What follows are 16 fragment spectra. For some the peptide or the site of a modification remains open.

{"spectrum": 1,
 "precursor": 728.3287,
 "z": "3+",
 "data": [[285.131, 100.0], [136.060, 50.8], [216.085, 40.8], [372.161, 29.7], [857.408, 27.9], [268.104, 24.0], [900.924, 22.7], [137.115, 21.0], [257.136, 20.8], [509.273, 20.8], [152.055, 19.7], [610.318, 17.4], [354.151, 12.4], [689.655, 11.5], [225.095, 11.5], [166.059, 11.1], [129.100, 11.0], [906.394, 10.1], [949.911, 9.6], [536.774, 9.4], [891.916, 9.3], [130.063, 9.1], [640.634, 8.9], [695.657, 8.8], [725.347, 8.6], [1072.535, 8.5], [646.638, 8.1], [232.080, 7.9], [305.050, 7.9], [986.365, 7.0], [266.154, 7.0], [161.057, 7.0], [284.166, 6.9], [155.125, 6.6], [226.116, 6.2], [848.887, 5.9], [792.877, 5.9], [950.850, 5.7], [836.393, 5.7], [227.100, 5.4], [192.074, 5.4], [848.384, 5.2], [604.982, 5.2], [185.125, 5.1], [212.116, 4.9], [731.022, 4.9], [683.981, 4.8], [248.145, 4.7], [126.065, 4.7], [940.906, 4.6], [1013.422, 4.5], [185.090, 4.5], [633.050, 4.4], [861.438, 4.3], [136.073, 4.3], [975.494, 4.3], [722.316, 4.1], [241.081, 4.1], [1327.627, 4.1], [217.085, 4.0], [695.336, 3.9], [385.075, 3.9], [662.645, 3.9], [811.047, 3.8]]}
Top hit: FHSPSTTWS(ph)PNK(+8)DTPQEK(+8)
Probability correct: 95%
Error: -2.8 ppm | Source protein: Protein SCAF11 (SCAF11, Q99590)
Fragment assignments:
m/z 155.125: y1
m/z 284.166: y2
m/z 509.273: y4
m/z 610.318: y5
m/z 725.347: y6
m/z 861.438: y7
m/z 975.494: y8
m/z 1072.535: y9
m/z 536.774: y9^2
m/z 906.394: y15^2
m/z 949.911: y16^2
m/z 285.131: b2
m/z 372.161: b3
m/z 137.115: y1-H2O
m/z 266.154: y2-H2O
m/z 1327.627: y11-H3PO4
m/z 857.408: y15-H3PO4^2
m/z 900.924: y16-H3PO4^2
m/z 940.906: y16-H2O^2
m/z 354.151: b3-H2O
m/z 1013.422: b9-H3PO4
m/z 257.136: a2
m/z 695.657: precursor-H3PO4^3
m/z 722.316: precursor-H2O^3
m/z 185.090: int. SP
m/z 225.095: int. HS
m/z 226.116: int. PQ

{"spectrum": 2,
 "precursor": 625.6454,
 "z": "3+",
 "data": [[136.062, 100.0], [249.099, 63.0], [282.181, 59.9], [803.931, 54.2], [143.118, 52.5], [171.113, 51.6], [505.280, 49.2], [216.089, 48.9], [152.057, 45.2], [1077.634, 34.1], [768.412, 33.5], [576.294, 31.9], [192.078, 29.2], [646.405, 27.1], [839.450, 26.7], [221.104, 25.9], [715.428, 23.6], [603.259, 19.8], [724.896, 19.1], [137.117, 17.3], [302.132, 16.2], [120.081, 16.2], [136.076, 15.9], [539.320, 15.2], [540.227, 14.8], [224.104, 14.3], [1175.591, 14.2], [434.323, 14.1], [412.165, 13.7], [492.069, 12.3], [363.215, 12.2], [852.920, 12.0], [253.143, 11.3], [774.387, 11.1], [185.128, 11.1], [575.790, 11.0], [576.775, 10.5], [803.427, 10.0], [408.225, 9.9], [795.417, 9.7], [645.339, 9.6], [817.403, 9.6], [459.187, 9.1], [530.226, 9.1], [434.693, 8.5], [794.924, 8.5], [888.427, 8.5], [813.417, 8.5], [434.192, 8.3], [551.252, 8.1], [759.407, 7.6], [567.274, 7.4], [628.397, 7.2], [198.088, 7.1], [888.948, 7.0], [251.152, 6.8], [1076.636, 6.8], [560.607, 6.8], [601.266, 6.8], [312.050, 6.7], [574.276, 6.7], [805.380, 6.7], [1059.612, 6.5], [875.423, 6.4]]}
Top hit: VAASGAQDPEK(+8)S(ph)PDR(+10)LK(+8)
Probability correct: 99%
Error: -0.1 ppm | Source protein: Centrosome and spindle pole-associated protein 1 (CSPP1, Q1MSJ5)
Fragment assignments:
m/z 434.323: y3
m/z 646.405: y5
m/z 813.417: y6
m/z 1175.591: y9
m/z 817.403: y14^2
m/z 852.920: y15^2
m/z 888.427: y16^2
m/z 171.113: b2
m/z 137.117: y1-H2O
m/z 628.397: y5-H2O
m/z 715.428: y6-H3PO4
m/z 795.417: y6-H2O
m/z 1077.634: y9-H3PO4
m/z 539.320: y9-H3PO4^2
m/z 724.896: y13-H3PO4^2
m/z 768.412: y14-H3PO4^2
m/z 803.931: y15-H3PO4^2
m/z 839.450: y16-H3PO4^2
m/z 567.274: b7-H2O
m/z 143.118: a2
m/z 363.215: int. PEK(+8)

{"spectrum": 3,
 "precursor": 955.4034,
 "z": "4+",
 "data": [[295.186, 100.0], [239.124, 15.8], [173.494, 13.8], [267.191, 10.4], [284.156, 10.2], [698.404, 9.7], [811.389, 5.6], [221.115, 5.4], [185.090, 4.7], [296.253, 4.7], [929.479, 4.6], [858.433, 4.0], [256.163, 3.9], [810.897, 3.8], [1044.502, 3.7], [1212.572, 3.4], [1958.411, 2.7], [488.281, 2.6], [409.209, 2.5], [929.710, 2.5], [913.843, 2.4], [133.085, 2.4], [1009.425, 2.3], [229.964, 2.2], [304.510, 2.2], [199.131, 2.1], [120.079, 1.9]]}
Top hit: unknown

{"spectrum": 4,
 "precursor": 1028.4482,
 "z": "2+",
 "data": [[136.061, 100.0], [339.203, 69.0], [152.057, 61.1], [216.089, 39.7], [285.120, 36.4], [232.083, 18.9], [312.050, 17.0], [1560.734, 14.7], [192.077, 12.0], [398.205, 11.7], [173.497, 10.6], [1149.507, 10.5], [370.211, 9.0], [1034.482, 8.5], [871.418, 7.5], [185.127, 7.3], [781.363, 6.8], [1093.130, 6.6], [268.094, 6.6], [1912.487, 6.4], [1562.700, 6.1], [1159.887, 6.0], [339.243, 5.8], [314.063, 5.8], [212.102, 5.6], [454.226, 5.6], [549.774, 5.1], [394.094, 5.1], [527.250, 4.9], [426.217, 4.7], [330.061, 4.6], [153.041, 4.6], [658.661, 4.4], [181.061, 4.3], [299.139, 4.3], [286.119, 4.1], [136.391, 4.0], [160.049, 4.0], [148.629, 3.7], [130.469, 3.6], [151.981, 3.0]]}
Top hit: not identified

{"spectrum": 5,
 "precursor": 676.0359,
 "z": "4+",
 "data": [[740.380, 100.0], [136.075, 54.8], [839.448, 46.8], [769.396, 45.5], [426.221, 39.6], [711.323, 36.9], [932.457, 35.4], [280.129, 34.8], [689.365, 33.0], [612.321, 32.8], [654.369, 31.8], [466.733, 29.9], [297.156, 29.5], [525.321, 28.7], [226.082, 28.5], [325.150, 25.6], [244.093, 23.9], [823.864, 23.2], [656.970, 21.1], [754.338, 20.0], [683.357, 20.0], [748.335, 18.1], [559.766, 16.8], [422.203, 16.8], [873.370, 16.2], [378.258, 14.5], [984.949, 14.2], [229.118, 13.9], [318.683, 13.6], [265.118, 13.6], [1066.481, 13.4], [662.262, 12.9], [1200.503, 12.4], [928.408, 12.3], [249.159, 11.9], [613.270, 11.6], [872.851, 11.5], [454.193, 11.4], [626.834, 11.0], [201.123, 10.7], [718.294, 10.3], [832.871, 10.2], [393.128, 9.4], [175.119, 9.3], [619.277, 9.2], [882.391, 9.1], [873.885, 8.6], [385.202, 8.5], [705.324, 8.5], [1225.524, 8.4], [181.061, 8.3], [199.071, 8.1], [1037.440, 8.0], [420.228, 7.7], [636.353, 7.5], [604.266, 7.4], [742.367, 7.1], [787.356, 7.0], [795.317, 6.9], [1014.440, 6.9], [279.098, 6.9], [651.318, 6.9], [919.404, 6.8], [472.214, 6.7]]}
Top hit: ENVEYIER(+10)EES(ph)DGEYDEFGR(+10)K(+8)
Probability correct: 99%
Error: -2.9 ppm | Source protein: Zinc finger Ran-binding domain-containing protein 2 (ZRANB2, O95218)
Fragment assignments:
m/z 378.258: y3
m/z 525.321: y4
m/z 654.369: y5
m/z 769.396: y6
m/z 385.202: y6^2
m/z 932.457: y7
m/z 466.733: y7^2
m/z 559.766: y9^2
m/z 244.093: b2
m/z 636.353: y5-H2O
m/z 318.683: y5-H2O^2
m/z 928.408: y15-H3PO4^2
m/z 984.949: y16-H3PO4^2
m/z 1066.481: y17-H3PO4^2
m/z 226.082: b2-H2O
m/z 325.150: b3-H2O
m/z 454.193: b4-H2O
m/z 136.075: Y immonium

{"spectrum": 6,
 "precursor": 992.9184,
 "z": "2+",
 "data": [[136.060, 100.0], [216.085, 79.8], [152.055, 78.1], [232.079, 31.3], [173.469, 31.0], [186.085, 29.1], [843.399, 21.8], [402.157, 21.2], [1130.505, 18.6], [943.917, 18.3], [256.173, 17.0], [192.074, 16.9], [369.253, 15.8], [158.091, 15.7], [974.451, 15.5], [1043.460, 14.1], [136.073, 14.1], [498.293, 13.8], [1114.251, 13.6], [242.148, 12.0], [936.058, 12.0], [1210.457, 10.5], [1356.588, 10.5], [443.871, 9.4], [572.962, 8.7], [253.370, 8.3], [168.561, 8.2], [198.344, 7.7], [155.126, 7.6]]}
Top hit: NATDLQNSS(ph)MSEEELTK(+8)
Probability correct: 70%
Other possibilities: NATDLQNS(ph)SMSEEELTK(+8) - 20%
These differ only in where the modification sits.
Source protein: Peroxisomal biogenesis factor 19 (PEX19, P40855)
Fragment assignments (best match):
m/z 155.126: y1
m/z 256.173: y2
m/z 369.253: y3
m/z 498.293: y4
m/z 843.399: y7
m/z 974.451: y8
m/z 186.085: b2
m/z 402.157: b4
m/z 1043.460: y9-H3PO4
m/z 1130.505: y10-H3PO4
m/z 1210.457: y10-H2O
m/z 158.091: a2
m/z 943.917: precursor-H3PO4^2

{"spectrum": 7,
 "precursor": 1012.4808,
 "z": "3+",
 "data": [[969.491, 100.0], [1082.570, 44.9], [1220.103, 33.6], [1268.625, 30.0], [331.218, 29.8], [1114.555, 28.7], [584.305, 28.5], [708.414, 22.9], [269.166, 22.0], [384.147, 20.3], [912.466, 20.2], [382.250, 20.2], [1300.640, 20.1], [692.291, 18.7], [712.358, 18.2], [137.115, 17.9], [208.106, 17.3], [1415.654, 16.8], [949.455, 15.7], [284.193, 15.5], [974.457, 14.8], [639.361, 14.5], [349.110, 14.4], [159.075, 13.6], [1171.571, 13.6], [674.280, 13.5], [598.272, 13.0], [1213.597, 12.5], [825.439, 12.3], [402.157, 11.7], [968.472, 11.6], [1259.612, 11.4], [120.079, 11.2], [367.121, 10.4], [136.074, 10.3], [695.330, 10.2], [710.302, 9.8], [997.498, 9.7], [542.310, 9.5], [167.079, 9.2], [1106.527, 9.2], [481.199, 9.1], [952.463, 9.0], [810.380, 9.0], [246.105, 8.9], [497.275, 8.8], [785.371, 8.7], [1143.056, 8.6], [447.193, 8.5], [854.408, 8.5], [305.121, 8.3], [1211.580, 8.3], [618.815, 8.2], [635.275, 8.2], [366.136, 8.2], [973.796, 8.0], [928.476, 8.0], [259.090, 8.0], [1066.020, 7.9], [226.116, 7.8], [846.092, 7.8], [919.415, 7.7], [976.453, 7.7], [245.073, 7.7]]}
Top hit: TGSSS(ph)PPGGPPK(+8)PGSQLDSMLGSLQSDLNK(+8)
Probability correct: 75%
Other possibilities: TGSS(ph)SPPGGPPK(+8)PGSQLDSMLGSLQSDLNK(+8) - 20%; TGS(ph)SSPPGGPPK(+8)PGSQLDSMLGSLQSDLNK(+8) - 5%
These differ only in where the modification sits.
Source protein: Paxillin (PXN, P49023)
Fragment assignments (best match):
m/z 269.166: y2
m/z 382.250: y3
m/z 497.275: y4
m/z 584.305: y5
m/z 712.358: y6
m/z 825.439: y7
m/z 912.466: y8
m/z 969.491: y9
m/z 1082.570: y10
m/z 1213.597: y11
m/z 1300.640: y12
m/z 1415.654: y13
m/z 949.455: y18^2
m/z 1066.020: y20^2
m/z 1114.555: y21^2
m/z 1143.056: y22^2
m/z 1171.571: y23^2
m/z 1220.103: y24^2
m/z 1268.625: y25^2
m/z 159.075: b2
m/z 246.105: b3
m/z 137.115: y1-H2O
m/z 695.330: y6-NH3
m/z 952.463: y9-NH3
m/z 1211.580: y24-NH3^2
m/z 1259.612: y25-H2O^2
m/z 402.157: b5-H3PO4
m/z 710.302: b9-H3PO4
m/z 331.218: int. PPK(+8)
m/z 542.310: int. PGGPPK(+8)
m/z 598.272: int. PGSQLD

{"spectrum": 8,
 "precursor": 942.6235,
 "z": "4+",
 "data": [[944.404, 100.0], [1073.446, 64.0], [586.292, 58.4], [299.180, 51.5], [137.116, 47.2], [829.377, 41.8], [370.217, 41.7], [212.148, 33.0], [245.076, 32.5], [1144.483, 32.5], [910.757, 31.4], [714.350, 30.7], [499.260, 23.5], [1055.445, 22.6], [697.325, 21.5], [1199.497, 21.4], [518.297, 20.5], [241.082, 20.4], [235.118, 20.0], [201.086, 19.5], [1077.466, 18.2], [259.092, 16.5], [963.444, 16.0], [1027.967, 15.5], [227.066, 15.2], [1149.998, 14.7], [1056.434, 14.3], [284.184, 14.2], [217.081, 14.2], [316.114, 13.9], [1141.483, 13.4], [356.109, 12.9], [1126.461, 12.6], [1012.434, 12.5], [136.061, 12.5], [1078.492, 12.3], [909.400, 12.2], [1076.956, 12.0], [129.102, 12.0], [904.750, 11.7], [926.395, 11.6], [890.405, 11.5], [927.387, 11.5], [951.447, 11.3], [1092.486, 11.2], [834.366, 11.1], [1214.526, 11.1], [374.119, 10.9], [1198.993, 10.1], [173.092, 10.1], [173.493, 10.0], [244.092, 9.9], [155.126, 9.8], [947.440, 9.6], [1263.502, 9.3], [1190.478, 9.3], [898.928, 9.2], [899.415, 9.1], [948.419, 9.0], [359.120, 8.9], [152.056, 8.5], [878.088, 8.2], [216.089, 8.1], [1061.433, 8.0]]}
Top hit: FK(+8)PHPSNMMS(ph)K(+8)LS(ph)SEDEEEDEAEDDQSEASGK(+8)
Probability correct: 40%
Other possibilities: FK(+8)PHPSNMMS(ph)K(+8)LSS(ph)EDEEEDEAEDDQSEASGK(+8) - 25%; FK(+8)PHPSNMMSK(+8)LS(ph)S(ph)EDEEEDEAEDDQSEASGK(+8) - 25%
These differ only in where the modification sits.
Source protein: Neuroguidin (NGDN, Q8NEJ9)
Fragment assignments (best match):
m/z 155.126: y1
m/z 212.148: y2
m/z 299.180: y3
m/z 370.217: y4
m/z 499.260: y5
m/z 586.292: y6
m/z 714.350: y7
m/z 829.377: y8
m/z 944.404: y9
m/z 1073.446: y10
m/z 1144.483: y11
m/z 284.184: b2
m/z 518.297: b4
m/z 137.116: y1-H2O
m/z 697.325: y7-NH3
m/z 926.395: y9-H2O
m/z 1055.445: y10-H2O
m/z 890.405: b15-H3PO4^2
m/z 1012.434: b17-H3PO4^2
m/z 1076.956: b18-H3PO4^2
m/z 1141.483: b19-H3PO4^2
m/z 1198.993: b20-H3PO4^2
m/z 1263.502: b21-H3PO4^2
m/z 173.092: int. EA-CO
m/z 201.086: int. EA
m/z 217.081: int. SE
m/z 227.066: int. ED-H2O
m/z 235.118: int. PH
m/z 241.082: int. EE-H2O
m/z 244.092: int. DQ
m/z 245.076: int. ED
m/z 259.092: int. EE
m/z 316.114: int. DEA
m/z 356.109: int. EDE-H2O
m/z 359.120: int. DDQ
m/z 374.119: int. EDE
m/z 927.387: y9-H2O iso1
m/z 1056.434: y10-H2O iso1
m/z 1077.466: b18-H3PO4^2 iso1
m/z 1199.497: b20-H3PO4^2 iso1

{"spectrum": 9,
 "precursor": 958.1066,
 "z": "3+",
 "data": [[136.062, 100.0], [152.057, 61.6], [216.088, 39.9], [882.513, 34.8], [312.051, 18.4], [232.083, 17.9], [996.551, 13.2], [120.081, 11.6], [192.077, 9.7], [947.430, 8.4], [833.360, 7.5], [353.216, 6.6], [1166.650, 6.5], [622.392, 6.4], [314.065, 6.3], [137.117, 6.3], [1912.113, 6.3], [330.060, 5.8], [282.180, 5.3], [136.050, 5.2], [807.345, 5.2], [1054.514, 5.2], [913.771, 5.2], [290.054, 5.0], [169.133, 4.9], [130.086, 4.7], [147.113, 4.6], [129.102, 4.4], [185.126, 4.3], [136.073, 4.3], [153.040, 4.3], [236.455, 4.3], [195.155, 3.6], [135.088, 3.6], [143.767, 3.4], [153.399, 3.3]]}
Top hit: none found

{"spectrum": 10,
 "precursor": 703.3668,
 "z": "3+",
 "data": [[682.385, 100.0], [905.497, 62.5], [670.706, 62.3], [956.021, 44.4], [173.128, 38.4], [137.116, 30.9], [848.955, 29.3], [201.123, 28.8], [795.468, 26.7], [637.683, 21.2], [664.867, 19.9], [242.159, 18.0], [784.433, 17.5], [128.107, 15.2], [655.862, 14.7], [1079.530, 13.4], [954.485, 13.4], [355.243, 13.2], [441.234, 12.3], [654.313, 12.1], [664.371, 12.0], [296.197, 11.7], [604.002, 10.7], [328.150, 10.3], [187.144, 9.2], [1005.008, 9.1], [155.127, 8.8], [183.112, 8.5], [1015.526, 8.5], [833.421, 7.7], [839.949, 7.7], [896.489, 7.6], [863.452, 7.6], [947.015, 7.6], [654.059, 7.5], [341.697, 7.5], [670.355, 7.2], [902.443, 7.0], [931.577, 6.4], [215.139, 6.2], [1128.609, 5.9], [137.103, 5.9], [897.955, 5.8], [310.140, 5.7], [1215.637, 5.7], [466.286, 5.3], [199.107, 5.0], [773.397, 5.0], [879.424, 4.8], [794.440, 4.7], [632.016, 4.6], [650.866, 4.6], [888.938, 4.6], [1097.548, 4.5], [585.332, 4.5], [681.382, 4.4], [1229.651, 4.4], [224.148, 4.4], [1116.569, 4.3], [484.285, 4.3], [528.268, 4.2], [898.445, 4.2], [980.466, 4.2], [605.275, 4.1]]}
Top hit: VTLEAR(+10)NSS(ph)EK(+8)LPTELSK(+8)
Probability correct: 60%
Other possibilities: VTLEAR(+10)NS(ph)SEK(+8)LPTELSK(+8) - 40%
These differ only in where the modification sits.
Source protein: Coilin (COIL, P38432)
Fragment assignments (best match):
m/z 155.127: y1
m/z 242.159: y2
m/z 355.243: y3
m/z 484.285: y4
m/z 585.332: y5
m/z 682.385: y6
m/z 341.697: y6^2
m/z 795.468: y7
m/z 931.577: y8
m/z 833.421: y14^2
m/z 954.485: y16^2
m/z 1005.008: y17^2
m/z 201.123: b2
m/z 794.440: b7
m/z 441.234: b8^2
m/z 137.116: y1-H2O
m/z 224.148: y2-H2O
m/z 664.371: y6-H2O
m/z 784.433: y14-H3PO4^2
m/z 848.955: y15-H3PO4^2
m/z 888.938: y15-H2O^2
m/z 905.497: y16-H3PO4^2
m/z 956.021: y17-H3PO4^2
m/z 183.112: b2-H2O
m/z 296.197: b3-H2O
m/z 863.452: b8-H2O
m/z 1079.530: b10-H3PO4
m/z 1215.637: b11-H3PO4
m/z 664.867: b12-H3PO4^2
m/z 173.128: a2
m/z 670.706: precursor-H3PO4^3
m/z 187.144: int. TL-CO
m/z 199.107: int. PT
m/z 215.139: int. TL
m/z 310.140: int. PTE-H2O
m/z 328.150: int. PTE
m/z 528.268: int. PTELS

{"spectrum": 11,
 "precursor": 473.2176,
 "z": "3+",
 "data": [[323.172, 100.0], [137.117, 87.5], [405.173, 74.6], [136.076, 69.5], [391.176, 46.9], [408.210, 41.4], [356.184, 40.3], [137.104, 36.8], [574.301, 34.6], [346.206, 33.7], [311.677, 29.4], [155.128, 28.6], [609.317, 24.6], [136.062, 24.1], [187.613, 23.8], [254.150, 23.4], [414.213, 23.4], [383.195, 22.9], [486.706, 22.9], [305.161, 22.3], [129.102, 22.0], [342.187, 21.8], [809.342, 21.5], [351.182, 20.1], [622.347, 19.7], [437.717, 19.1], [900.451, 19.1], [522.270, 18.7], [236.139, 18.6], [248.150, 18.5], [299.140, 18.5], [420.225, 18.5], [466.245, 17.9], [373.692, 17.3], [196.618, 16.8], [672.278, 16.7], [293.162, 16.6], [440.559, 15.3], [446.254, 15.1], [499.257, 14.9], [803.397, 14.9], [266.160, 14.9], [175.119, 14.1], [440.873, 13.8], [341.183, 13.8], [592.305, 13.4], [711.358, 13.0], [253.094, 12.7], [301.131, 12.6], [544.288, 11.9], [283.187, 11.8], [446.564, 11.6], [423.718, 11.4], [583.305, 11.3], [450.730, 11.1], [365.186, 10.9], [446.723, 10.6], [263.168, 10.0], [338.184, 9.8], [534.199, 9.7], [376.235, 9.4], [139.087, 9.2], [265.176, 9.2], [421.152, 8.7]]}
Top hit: R(+10)SS(ph)PPGHYYQK(+8)
Probability correct: 80%
Other possibilities: R(+10)S(ph)SPPGHYYQK(+8) - 20%
These differ only in where the modification sits.
Source protein: OCIA domain-containing protein 1 (OCIAD1, Q9NX40)
Fragment assignments (best match):
m/z 155.128: y1
m/z 283.187: y2
m/z 446.254: y3
m/z 609.317: y4
m/z 305.161: y4^2
m/z 373.692: y5^2
m/z 803.397: y6
m/z 900.451: y7
m/z 450.730: y7^2
m/z 499.257: y8^2
m/z 254.150: b2
m/z 421.152: b3
m/z 672.278: b6
m/z 809.342: b7
m/z 405.173: b7^2
m/z 486.706: b8^2
m/z 137.117: y1-H2O
m/z 265.176: y2-H2O
m/z 266.160: y2-NH3
m/z 236.139: b2-H2O
m/z 323.172: b3-H3PO4
m/z 420.225: b4-H3PO4
m/z 574.301: b6-H3PO4
m/z 711.358: b7-H3PO4
m/z 356.184: b7-H3PO4^2
m/z 437.717: b8-H3PO4^2
m/z 440.559: precursor-H3PO4^3
m/z 301.131: int. HY
m/z 136.076: Y immonium

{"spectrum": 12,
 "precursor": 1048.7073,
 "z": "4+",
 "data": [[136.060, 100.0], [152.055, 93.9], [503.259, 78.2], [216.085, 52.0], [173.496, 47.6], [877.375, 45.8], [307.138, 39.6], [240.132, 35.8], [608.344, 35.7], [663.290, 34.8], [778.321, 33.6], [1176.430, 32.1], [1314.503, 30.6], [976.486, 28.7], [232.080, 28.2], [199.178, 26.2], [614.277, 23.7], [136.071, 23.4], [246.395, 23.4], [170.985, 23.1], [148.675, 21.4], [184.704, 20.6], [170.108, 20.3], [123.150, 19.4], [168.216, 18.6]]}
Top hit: unassigned

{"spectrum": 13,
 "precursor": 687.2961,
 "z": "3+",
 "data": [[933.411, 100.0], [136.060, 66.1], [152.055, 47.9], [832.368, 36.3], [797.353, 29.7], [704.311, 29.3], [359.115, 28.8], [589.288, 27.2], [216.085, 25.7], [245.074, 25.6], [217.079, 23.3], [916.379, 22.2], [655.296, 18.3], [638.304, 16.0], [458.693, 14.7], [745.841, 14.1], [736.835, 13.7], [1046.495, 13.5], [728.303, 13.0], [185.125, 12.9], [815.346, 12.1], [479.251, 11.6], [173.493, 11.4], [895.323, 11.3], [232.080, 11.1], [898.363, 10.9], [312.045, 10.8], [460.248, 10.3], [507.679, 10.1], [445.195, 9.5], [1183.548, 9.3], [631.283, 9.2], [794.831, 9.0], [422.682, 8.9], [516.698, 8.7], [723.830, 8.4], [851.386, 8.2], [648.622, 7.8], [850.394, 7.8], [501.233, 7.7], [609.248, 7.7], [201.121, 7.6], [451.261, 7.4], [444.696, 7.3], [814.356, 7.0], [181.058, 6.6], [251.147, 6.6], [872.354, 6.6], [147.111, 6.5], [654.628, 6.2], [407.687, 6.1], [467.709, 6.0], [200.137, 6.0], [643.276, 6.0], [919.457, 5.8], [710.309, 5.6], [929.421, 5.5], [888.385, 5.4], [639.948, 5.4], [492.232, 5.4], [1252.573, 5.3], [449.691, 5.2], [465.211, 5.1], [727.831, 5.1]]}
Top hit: DENIHTS(ph)HITQDEFQR(+10)
Probability correct: 90%
Other possibilities: DENIHT(ph)SHITQDEFQR(+10) - 10%
These differ only in where the modification sits.
Error: -0.3 ppm | Source protein: Centromere protein C (CENPC, Q03188)
Fragment assignments (best match):
m/z 185.125: y1
m/z 460.248: y3
m/z 589.288: y4
m/z 704.311: y5
m/z 832.368: y6
m/z 933.411: y7
m/z 1046.495: y8
m/z 1183.548: y9
m/z 794.831: y12^2
m/z 245.074: b2
m/z 359.115: b3
m/z 609.248: b5
m/z 710.309: b6
m/z 507.679: b8^2
m/z 814.356: y6-H2O
m/z 815.346: y6-NH3
m/z 407.687: y6-H2O^2
m/z 1252.573: y10-H3PO4
m/z 745.841: y12-H3PO4^2
m/z 916.379: b8-H3PO4
m/z 458.693: b8-H3PO4^2
m/z 217.079: a2
m/z 654.628: precursor-H3PO4^3
m/z 251.147: int. IH

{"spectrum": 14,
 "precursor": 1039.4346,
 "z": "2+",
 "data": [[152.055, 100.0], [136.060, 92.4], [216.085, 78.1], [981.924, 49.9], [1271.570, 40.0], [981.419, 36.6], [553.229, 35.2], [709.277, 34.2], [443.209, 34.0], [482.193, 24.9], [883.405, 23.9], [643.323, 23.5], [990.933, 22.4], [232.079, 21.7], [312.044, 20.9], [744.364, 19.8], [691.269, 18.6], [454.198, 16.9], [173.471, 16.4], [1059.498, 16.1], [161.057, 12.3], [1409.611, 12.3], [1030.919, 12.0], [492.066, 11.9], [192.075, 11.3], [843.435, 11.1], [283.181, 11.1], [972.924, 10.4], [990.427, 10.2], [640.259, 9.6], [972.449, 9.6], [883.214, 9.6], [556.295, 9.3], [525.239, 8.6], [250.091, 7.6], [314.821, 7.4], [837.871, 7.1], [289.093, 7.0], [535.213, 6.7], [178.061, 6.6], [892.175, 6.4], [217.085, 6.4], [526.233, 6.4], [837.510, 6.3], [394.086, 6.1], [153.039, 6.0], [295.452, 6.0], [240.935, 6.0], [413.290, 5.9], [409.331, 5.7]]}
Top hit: SEAGHASS(ph)PDSEVTSLC(cam)QK(+8)
Probability correct: 95%
Error: -0.2 ppm | Source protein: Zinc finger CCHC domain-containing protein 8 (ZCCHC8, Q6NZY4)
Fragment assignments:
m/z 283.181: y2
m/z 443.209: y3
m/z 556.295: y4
m/z 643.323: y5
m/z 744.364: y6
m/z 843.435: y7
m/z 1059.498: y9
m/z 482.193: b5
m/z 553.229: b6
m/z 640.259: b7
m/z 535.213: b6-H2O
m/z 709.277: b8-H3PO4
m/z 454.198: a5
m/z 525.239: a6
m/z 990.427: precursor-H3PO4^2
m/z 990.933: precursor-H3PO4^2 iso1

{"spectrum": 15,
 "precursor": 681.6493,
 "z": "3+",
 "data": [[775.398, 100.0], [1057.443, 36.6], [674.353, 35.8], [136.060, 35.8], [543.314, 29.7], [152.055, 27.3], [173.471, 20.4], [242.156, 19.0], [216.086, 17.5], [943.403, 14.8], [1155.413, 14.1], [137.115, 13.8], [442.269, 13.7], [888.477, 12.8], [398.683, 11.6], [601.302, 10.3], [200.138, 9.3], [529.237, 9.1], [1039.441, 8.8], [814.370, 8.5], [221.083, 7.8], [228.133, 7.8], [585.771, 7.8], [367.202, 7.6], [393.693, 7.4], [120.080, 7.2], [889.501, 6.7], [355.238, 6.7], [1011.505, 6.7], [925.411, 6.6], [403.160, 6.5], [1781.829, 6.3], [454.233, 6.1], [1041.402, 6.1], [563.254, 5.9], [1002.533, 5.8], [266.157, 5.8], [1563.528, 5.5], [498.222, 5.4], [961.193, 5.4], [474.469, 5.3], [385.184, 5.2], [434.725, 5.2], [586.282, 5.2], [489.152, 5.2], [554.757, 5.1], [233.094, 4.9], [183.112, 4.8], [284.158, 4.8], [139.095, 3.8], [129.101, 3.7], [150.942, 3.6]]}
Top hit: K(+8)ETSFGS(ph)SENITMTSLSK(+8)
Probability correct: 65%
Other possibilities: K(+8)ETSFGSS(ph)ENITMTSLSK(+8) - 30%
These differ only in where the modification sits.
Source protein: Synergin gamma (SYNRG, Q9UMZ2)
Fragment assignments (best match):
m/z 242.156: y2
m/z 355.238: y3
m/z 442.269: y4
m/z 543.314: y5
m/z 674.353: y6
m/z 775.398: y7
m/z 888.477: y8
m/z 1002.533: y9
m/z 266.157: b2
m/z 367.202: b3
m/z 454.233: b4
m/z 601.302: b5
m/z 1041.402: b9
m/z 1155.413: b10
m/z 137.115: y1-H2O
m/z 814.370: b8-H3PO4
m/z 943.403: b9-H3PO4
m/z 1057.443: b10-H3PO4
m/z 529.237: b10-H3PO4^2
m/z 585.771: b11-H3PO4^2
m/z 200.138: int. NI-CO
m/z 228.133: int. NI
m/z 233.094: int. TM
m/z 120.080: F immonium
m/z 586.282: b11-H3PO4^2 iso1

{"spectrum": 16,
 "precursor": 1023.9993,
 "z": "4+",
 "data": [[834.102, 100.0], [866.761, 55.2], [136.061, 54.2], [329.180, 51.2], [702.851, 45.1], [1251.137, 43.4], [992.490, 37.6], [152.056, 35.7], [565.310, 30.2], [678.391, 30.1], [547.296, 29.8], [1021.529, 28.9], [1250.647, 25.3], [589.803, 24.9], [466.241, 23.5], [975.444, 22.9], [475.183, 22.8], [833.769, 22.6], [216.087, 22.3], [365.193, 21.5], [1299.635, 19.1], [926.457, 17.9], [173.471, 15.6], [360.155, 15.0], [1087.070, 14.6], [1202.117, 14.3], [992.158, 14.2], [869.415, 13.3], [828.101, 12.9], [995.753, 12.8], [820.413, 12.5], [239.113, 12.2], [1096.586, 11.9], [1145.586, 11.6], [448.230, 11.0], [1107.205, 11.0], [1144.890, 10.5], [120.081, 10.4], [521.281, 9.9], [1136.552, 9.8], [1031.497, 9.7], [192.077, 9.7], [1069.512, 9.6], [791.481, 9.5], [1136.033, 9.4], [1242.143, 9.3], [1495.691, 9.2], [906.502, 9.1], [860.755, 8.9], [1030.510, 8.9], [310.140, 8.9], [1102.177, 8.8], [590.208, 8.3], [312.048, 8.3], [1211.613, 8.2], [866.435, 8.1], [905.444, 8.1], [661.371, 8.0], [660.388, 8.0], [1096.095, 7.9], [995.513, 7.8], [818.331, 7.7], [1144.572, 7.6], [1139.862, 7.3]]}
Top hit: none found

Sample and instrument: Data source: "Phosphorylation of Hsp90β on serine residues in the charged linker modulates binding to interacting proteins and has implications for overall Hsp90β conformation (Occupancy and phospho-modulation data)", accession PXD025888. The sample derives from Homo sapiens. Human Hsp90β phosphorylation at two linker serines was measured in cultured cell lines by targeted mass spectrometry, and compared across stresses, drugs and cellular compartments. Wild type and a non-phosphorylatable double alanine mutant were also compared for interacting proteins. Instrument of acquisition: Orbitrap Fusion.